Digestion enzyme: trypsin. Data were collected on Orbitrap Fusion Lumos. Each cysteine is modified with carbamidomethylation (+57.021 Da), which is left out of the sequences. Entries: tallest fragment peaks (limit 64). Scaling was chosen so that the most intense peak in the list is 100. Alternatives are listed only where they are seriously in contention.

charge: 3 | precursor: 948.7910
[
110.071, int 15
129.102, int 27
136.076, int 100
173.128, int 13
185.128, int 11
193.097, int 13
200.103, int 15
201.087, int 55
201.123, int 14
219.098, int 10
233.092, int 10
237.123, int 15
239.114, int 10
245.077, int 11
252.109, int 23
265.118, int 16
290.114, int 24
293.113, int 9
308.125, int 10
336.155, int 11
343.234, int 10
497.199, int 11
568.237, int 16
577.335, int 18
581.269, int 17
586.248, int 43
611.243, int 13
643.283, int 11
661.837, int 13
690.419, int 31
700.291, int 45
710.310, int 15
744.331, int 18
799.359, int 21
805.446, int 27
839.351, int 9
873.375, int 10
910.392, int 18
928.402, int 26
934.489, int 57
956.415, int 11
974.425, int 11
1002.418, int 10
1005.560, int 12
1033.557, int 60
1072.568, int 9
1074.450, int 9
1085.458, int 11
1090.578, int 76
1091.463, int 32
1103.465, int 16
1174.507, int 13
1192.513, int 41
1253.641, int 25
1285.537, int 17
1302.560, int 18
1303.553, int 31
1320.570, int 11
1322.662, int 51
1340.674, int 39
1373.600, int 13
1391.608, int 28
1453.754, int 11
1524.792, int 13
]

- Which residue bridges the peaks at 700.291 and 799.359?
  The gap equals 99.068 and corresponds to valine (V), which has a residue mass of 99.068.

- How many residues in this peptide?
  Length: 25 residues.

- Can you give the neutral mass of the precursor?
  Multiplying (m/z − 1.00728) by 3 gives a neutral mass of 2843.351 Da.

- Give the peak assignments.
  H immonium 110.071 | Y immonium 136.076 | internal SI-CO 173.128 | internal AL 185.128 | internal AQ 200.103 | y2-H2O 201.087 | internal SI 201.123 | y2 219.098 | internal TY-CO 237.123 | internal HT 239.114 | internal DE 245.077 | internal NH 252.109 | internal TY 265.118 | internal GYS-H2O 290.114 | internal YE 293.113 | internal GYS 308.125 | internal TYA 336.155 | b3 343.234 | internal HTEE 497.199 | y5-H2O 568.237 | b5 577.335 | y5 586.248 | b12-H2O++ 661.837 | b6 690.419 | y6 700.291 | y13-NH3++ 744.331 | y7 799.359 | b7 805.446 | y8-H2O 910.392 | y8 928.402 | b8 934.489 | a9 1005.560 | b9 1033.557 | b10-H2O 1072.568 | b10 1090.578 | y9 1091.463 | y10-H2O 1174.507 | y10 1192.513 | b11 1253.641 | y11-H2O 1302.560 | y11-NH3 1303.553 | y11 1320.570 | b12-H2O 1322.662 | b12 1340.674 | y12-H2O 1373.600 | y12 1391.608 | b13 1453.754 | b14 1524.792

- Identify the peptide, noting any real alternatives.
  KLTYALDEVGYSIAQTYEVNHTEEA
ID confidence: secure, 99%

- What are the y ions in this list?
  y2, y5, y6, y7, y8, y9, y10, y11 and y12.